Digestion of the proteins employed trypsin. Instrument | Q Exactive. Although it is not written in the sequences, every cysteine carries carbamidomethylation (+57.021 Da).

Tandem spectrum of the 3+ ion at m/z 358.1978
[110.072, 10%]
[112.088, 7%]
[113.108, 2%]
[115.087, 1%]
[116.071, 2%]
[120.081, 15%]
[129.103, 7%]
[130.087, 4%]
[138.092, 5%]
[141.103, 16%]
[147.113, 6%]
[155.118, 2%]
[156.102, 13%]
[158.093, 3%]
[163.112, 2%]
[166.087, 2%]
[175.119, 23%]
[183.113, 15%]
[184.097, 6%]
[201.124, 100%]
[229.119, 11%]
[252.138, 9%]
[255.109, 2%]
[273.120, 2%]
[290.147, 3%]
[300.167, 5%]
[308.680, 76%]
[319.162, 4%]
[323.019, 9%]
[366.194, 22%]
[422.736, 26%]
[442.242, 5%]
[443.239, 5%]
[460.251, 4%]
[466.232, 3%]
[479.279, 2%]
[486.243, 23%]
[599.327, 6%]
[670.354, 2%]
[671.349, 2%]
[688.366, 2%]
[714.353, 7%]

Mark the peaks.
{"y(1)": 175.119, "y(2)": 290.147, "y(4) 2+": 252.138, "y(5) 2+": 308.680, "y(6) 2+": 366.194, "y(7) 2+": 422.736, "y(8) 2+": 479.279, "b(2)": 229.119, "y(1)-NH3": 158.093, "y(2)-NH3": 273.120, "y(4)-NH3": 486.243, "y(5)-NH3": 599.327, "y(5)-NH3 2+": 300.167, "y(6)-NH3": 714.353, "a(2)": 201.124, "DIGR internal": 442.242, "imm. R-NH3": 112.088}

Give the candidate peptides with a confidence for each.
DLLDIGRDR
Certainty: 99%

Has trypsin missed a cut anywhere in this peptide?
After R7; 1 in total.